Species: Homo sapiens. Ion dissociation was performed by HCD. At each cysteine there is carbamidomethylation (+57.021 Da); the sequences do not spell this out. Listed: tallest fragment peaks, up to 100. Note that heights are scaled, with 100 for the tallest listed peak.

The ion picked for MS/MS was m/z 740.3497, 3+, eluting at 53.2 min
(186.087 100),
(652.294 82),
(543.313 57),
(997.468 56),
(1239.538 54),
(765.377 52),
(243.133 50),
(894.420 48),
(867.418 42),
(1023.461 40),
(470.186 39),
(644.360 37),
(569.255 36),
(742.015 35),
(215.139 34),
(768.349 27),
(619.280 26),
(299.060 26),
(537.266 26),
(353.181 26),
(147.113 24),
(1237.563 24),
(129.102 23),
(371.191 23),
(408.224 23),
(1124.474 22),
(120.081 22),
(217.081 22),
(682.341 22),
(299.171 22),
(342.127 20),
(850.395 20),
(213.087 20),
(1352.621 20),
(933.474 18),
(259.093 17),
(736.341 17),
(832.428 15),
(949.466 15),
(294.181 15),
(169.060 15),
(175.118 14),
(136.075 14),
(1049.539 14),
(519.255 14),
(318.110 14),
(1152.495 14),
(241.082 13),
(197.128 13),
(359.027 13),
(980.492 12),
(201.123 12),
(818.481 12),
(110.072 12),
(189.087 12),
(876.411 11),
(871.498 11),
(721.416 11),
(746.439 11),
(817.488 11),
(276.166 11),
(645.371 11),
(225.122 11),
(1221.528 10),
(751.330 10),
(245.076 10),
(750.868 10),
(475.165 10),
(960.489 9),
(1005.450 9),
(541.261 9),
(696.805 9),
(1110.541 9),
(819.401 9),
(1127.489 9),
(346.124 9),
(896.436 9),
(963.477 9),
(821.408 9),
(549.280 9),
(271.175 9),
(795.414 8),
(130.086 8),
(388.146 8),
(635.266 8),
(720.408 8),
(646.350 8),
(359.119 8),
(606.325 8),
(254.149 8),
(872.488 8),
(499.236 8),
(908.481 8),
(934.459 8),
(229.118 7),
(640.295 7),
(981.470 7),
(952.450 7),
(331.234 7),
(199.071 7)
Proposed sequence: ANLPDEQVLSEEEIDENFK
Confidence: confident
Molecular formula: C95H147N23O38
Calculated monoisotopic mass: 2218.0277 Da
Precursor mass error: -0.2 ppm
Backbone bonds with an ion: 15 of 18
Order not shown by the fragments: A1-N2, P4-E6
Annotated peaks:
b2 186.087
y5 652.294
y10 1239.538
y6 765.377
EI internal 243.133
y7 894.420
b8 867.418
y8 1023.461
PDEQ internal 470.186
PDEQV internal 569.255
EI-CO internal 215.139
b7 768.349
y4 537.266
y1 147.113
y1-H2O 129.102
y3 408.224
imm. F 120.081
SE internal 217.081
PDEQVL internal 682.341
b3 299.171
PDE internal 342.127
b8-NH3 850.395
PD internal 213.087
y11 1352.621
EE internal 259.093
y2 294.181
b2-NH3 169.060
y4-H2O 519.255
y9 1152.495
EE-H2O internal 241.082
LS internal 201.123
SE-CO internal 189.087
y7-H2O 876.411
EI-H2O internal 225.122
y10-H2O 1221.528
b7-NH3 751.330
DE internal 245.076
SEEE internal 475.165
y8-H2O 1005.450
SEE internal 346.124
b9-NH3 963.477
a3 271.175
y1-NH3 130.086
y5-NH3 635.266
DEN internal 359.119
ID internal 229.118
b6 640.295
SE-H2O internal 199.071